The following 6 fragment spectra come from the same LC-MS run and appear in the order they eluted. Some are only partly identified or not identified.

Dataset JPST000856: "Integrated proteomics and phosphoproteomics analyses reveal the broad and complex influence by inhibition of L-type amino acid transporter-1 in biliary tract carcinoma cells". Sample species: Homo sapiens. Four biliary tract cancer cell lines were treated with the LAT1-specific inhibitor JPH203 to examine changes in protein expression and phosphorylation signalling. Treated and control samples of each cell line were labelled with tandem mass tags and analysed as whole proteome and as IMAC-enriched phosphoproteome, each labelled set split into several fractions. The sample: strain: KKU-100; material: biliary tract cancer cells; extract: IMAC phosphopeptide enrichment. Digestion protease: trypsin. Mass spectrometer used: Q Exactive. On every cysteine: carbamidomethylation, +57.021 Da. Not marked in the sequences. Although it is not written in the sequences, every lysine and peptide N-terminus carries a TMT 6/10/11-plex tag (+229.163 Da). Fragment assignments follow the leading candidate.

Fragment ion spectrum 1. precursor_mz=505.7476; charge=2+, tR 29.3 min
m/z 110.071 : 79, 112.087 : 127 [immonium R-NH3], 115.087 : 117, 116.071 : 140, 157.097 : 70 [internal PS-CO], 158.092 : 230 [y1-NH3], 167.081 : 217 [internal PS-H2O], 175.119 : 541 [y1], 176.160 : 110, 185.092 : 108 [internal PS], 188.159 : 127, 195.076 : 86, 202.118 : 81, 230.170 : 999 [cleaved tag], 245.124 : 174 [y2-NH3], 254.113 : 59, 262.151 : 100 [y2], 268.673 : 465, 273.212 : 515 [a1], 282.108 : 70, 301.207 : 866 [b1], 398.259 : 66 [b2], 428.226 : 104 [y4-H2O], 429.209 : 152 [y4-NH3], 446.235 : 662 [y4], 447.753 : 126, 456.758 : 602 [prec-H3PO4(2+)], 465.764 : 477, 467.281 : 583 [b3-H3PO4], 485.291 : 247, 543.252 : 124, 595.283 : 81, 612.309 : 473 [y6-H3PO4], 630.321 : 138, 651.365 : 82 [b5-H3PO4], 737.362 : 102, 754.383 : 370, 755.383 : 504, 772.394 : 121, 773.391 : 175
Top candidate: APS[Phospho]PSSR, 0.98

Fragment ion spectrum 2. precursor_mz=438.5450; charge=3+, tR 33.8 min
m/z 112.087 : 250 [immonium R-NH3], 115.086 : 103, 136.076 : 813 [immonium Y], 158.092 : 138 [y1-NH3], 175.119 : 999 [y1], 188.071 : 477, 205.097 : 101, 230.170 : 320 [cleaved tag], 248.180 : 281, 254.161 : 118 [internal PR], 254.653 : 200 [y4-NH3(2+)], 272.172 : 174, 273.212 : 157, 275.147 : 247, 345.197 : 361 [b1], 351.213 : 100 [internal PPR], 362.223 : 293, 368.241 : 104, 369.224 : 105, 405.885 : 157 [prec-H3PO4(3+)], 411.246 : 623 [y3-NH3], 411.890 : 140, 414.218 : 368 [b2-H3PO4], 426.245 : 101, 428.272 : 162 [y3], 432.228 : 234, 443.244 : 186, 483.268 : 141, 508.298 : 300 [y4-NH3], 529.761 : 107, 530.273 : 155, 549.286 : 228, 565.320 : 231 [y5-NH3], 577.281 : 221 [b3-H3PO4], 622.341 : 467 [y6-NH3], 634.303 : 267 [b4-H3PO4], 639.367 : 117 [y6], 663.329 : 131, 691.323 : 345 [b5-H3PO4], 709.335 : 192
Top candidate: DS[Phospho]YGGPPRR, 0.98

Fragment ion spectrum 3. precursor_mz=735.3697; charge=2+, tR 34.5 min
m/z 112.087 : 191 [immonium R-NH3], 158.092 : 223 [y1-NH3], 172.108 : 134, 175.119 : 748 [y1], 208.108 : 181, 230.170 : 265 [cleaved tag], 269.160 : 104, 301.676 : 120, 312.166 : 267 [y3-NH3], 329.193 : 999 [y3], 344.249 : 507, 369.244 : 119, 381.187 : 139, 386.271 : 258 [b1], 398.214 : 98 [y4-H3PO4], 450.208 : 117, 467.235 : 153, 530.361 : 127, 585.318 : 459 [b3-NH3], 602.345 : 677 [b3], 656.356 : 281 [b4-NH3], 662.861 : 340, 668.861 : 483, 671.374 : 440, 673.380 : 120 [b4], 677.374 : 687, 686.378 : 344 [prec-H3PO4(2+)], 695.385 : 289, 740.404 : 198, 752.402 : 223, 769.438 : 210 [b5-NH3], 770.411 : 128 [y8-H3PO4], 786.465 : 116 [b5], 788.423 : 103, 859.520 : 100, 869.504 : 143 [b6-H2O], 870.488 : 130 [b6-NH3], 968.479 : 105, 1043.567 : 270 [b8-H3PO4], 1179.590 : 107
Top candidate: RTDALTSS[Phospho]PGR, 0.95

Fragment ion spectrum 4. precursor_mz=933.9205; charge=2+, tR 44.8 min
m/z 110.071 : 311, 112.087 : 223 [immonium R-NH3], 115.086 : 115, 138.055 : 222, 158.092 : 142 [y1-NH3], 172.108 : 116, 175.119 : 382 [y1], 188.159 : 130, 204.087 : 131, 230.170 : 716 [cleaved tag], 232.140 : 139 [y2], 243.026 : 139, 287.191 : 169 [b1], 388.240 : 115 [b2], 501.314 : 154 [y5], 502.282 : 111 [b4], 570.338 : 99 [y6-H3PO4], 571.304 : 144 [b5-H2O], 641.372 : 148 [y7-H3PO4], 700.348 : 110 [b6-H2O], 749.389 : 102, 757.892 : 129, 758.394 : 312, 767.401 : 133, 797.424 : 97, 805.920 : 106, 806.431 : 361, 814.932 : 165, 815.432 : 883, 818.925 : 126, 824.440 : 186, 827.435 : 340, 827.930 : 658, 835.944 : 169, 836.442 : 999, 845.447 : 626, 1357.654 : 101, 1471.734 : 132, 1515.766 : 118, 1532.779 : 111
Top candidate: GTGGSES[Phospho]SRAS[Phospho]GLVGR, 0.40 / GTGGS[Phospho]ESSRAS[Phospho]GLVGR, 0.30 / GTGGSESS[Phospho]RAS[Phospho]GLVGR, 0.20

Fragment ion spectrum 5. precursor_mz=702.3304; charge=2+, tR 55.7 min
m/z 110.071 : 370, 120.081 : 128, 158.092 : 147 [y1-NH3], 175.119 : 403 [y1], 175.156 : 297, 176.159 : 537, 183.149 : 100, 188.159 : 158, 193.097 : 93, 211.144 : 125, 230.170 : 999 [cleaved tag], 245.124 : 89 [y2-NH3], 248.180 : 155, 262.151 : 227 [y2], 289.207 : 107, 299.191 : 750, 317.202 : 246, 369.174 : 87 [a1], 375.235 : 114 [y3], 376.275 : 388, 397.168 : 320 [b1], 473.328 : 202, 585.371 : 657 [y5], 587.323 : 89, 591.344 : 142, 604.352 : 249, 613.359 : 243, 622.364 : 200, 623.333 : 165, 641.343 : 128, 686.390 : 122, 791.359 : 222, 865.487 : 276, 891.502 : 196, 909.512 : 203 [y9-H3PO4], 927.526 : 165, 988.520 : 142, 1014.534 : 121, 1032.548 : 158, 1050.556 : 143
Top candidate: S[Phospho]PGTS[Phospho]PLLSR, 0.90 / S[Phospho]PGT[Phospho]SPLLSR, 0.10

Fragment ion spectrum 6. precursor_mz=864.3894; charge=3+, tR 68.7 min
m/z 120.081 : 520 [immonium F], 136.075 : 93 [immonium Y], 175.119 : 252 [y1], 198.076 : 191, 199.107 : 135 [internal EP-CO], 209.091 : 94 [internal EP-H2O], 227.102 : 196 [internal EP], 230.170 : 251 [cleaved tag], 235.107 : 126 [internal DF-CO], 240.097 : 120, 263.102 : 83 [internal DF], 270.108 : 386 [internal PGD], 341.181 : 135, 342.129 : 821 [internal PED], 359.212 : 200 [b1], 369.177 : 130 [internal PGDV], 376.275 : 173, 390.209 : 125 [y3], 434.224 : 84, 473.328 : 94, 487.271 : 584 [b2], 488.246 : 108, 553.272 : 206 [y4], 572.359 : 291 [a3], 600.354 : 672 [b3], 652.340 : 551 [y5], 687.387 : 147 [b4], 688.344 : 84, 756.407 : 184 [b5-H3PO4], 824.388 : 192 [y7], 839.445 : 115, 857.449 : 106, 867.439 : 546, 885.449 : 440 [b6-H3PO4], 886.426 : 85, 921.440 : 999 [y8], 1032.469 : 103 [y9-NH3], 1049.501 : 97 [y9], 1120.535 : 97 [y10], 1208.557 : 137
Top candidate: EQISS[Phospho]EPEDFAQPGDVYSQR, 0.95